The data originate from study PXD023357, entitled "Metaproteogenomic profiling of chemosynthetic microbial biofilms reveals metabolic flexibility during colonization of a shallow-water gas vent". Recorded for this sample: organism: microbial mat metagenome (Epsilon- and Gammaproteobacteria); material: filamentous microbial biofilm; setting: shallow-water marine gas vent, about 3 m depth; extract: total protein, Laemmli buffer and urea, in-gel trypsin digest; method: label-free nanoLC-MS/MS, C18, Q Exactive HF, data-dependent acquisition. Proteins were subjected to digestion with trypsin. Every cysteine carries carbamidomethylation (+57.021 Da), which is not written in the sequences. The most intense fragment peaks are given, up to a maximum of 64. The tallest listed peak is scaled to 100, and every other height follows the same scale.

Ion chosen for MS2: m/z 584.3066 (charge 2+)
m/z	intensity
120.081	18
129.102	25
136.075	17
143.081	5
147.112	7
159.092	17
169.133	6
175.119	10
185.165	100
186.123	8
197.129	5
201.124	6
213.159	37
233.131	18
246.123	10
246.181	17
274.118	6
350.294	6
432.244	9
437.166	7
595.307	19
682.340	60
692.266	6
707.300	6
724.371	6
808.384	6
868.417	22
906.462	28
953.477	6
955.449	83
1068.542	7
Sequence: VLSWSYGEVK - almost certain, 99%
Chemical formula: C55H82N12O16
Calculated monoisotopic mass: 1166.5972 Da
Precursor error: +1.3 ppm
Matched intensity: 77%
Bonds covered: 8 of 9
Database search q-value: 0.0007
Neutral mass: 1166.599 Da
Order taken from the database: G7-E8
Assigned peaks: 147.11 [y(1)], 246.18 [y(2)], 432.24 [y(4)], 595.31 [y(5)], 682.34 [y(6)], 868.42 [y(7)], 955.45 [y(8)], 1068.54 [y(9)], 213.16 [b(2)], 129.10 [y(1)-H2O], 185.17 [a(2)], 201.12 [LS internal], 246.12 [SW-CO internal], 274.12 [SW internal], 437.17 [SYGE internal], 136.08 [Imm-Y], 159.09 [Imm-W]